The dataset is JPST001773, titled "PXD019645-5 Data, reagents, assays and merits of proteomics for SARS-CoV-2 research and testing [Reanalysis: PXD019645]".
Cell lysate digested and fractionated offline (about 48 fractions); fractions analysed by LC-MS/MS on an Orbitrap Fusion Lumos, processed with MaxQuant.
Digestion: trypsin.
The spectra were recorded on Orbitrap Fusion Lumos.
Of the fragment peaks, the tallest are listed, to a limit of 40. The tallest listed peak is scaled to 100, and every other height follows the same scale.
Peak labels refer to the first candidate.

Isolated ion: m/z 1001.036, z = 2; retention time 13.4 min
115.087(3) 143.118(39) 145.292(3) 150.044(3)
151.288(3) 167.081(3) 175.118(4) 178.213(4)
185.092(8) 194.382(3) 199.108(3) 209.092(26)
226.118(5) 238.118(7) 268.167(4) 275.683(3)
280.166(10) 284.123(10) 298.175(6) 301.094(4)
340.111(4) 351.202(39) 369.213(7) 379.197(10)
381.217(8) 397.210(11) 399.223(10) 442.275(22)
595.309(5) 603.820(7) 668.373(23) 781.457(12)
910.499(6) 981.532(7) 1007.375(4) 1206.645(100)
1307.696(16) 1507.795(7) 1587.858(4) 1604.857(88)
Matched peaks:
* 167.081 = internal-PS-H2O
* 175.118 = y1
* 185.092 = internal-PS
* 199.108 = a2
* 209.092 = b2-H2O
* 226.118 = internal-PQ
* 268.167 = internal-PGI
* 280.166 = internal-IPS-H2O
* 284.123 = b3
* 298.175 = internal-IPS
* 369.213 = a4
* 379.197 = b4-H2O
* 397.210 = b4
* 399.223 = internal-PSLT
* 442.275 = y4
* 595.309 = y11-NH3++
* 603.820 = y11++
* 668.373 = y6
* 781.457 = y7
* 910.499 = y8
* 981.532 = y9
* 1206.645 = y11
* 1307.696 = y12
* 1507.795 = y14
* 1587.858 = y15-NH3
* 1604.857 = y15
ID: EPGIPSLTPQAELPEPAVR
Estimated confidence: 99%
Also possible: none found
PTMs: none
Calculated mass: 2000.0579 Da
Order not shown by the fragments: E1-G3, S6-L7, P9-Q10, P14-E15, P16-V18